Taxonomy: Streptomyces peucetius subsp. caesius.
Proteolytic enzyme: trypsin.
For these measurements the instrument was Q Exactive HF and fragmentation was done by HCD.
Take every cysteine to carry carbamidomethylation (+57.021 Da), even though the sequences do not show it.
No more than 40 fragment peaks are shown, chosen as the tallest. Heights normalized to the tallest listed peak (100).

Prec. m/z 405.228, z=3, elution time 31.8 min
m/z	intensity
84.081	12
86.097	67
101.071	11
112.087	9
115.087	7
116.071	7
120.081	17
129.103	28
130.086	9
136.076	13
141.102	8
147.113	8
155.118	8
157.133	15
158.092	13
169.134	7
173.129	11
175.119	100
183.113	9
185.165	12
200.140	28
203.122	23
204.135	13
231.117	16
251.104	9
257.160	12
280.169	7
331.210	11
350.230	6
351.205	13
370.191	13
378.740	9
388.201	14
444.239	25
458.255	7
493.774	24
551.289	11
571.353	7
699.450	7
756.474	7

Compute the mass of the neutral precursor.
The neutral mass is 1212.662 Da, from (m/z − 1.00728) × 3.

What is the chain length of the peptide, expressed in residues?
11 amino acid residues.

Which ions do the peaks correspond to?
y1 +R = 175.119; y3 +GV = 331.210; y6 2+ +VRD = 351.205; y8 2+ +GE = 444.239; y9 2+ +V = 493.774; y1-NH3 = 158.092; y2-NH3 = 257.160; a2 = 200.140; immonium L/I = 86.097; immonium R-NH3 = 112.087

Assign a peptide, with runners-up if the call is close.
NLVGEVRDGVR
How sure: 0.99
Other candidates: n/a

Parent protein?
Phosphoserine aminotransferase (serC, A0ABY6I9B9), residues 51 to 61.

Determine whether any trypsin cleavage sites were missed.
1 in total, after R7.

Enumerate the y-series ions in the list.
y1, y3, y6, y8 and y9.

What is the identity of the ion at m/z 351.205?
m/z 351.205: y6 2+, the last 6 residues (VRDGVR), charge 2+.